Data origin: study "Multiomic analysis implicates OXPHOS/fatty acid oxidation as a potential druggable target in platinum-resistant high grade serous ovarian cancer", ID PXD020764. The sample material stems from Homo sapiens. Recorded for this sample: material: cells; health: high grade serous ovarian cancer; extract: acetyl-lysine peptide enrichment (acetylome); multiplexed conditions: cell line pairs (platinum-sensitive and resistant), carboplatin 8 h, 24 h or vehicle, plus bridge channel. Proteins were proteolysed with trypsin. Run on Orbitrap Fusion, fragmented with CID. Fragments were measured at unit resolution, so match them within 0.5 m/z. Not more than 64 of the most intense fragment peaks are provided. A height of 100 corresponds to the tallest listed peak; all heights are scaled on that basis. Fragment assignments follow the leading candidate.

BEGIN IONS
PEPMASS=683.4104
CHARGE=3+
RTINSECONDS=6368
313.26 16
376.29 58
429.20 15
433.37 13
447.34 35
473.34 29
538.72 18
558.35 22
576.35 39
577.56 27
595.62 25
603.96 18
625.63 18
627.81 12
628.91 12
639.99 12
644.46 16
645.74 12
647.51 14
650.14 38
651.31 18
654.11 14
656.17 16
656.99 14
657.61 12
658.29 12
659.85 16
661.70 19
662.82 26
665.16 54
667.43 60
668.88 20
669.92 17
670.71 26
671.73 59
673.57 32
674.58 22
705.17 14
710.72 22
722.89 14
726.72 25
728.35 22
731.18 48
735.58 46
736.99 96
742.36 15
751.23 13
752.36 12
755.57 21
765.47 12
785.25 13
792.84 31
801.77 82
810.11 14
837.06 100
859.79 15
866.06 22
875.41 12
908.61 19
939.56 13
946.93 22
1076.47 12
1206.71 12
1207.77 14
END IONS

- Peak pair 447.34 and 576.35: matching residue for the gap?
  Subtraction gives 129.01, which matches the residue mass of glutamate (E) (129.04).

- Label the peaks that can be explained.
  {"376.29": "y1 +K[TMT6plex]", "447.34": "y2 +A", "576.35": "y3 +E", "628.91": "y9++", "595.62": "b9++", "801.77": "b12++ +K[Acetyl]LE", "837.06": "b13++ +A", "558.35": "y3-H2O"}

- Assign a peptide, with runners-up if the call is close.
  [TMT6plex]-SFLSQGQVLK[Acetyl]LEAK[TMT6plex]
Reliability: 99%
Not ruled out: none